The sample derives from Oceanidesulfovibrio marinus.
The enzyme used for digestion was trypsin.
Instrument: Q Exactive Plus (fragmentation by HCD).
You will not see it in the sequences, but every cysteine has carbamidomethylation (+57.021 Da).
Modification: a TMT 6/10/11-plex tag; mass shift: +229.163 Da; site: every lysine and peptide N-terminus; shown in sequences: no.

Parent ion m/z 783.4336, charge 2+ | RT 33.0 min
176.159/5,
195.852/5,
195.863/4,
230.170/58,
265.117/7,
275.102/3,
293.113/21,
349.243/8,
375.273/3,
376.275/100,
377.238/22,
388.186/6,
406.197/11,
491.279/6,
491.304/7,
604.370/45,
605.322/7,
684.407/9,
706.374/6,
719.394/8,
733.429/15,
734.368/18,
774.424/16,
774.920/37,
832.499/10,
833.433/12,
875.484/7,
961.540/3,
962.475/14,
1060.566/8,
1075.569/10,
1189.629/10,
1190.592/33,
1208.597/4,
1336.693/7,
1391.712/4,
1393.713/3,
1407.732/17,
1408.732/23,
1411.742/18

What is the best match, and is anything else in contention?
- FNNEVELDK | 0.99

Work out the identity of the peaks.
376.275 y1, 491.304 y2, 733.429 y4, 832.499 y5, 961.540 y6, 1189.629 y8, 377.238 b1, 491.279 b2, 605.322 b3, 734.368 b4, 833.433 b5, 962.475 b6, 1075.569 b7, 1190.592 b8, 349.243 a1, 706.374 a4, 774.424 prec-H2O++, 774.920 prec-NH3++, 230.170 tag ion

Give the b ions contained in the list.
b1, b2, b3, b4, b5, b6, b7 and b8.